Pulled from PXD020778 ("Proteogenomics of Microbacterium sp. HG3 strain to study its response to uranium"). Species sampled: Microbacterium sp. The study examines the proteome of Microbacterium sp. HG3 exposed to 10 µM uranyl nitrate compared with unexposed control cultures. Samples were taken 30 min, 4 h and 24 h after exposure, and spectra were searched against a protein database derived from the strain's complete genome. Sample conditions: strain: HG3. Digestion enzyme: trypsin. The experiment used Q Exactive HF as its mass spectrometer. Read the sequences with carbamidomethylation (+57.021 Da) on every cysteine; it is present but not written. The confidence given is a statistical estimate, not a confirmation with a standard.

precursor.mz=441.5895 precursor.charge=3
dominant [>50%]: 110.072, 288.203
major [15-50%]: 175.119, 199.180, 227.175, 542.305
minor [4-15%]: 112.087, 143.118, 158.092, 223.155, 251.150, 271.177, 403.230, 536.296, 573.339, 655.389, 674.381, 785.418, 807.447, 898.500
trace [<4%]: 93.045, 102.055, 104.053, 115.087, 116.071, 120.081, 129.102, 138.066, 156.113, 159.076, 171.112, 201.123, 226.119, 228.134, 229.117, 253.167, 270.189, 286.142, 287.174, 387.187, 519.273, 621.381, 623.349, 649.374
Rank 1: HLREITGLDLR
Chance of being right: 99%
Mass error: +0.0 ppm
Fragment annotation: 175.119 (y1) | 288.203 (y2) | 403.230 (y3) | 573.339 (y5) | 287.174 (y5(2+)) | 674.381 (y6) | 251.150 (b2) | 536.296 (b4) | 649.374 (b5) | 807.447 (b7) | 158.092 (y1-NH3) | 271.177 (y2-NH3) | 898.500 (y8-H2O) | 519.273 (b4-NH3) | 223.155 (a2) | 621.381 (a5) | 143.118 (internal-GL-CO) | 159.076 (internal-TG) | 171.112 (internal-GL) | 201.123 (internal-LD-CO) | 229.117 (internal-LD) | 286.142 (internal-GLD) | 387.187 (internal-TGLD) | 102.055 (imm(E)) | 110.072 (imm(H)) | 112.087 (imm(R-NH3))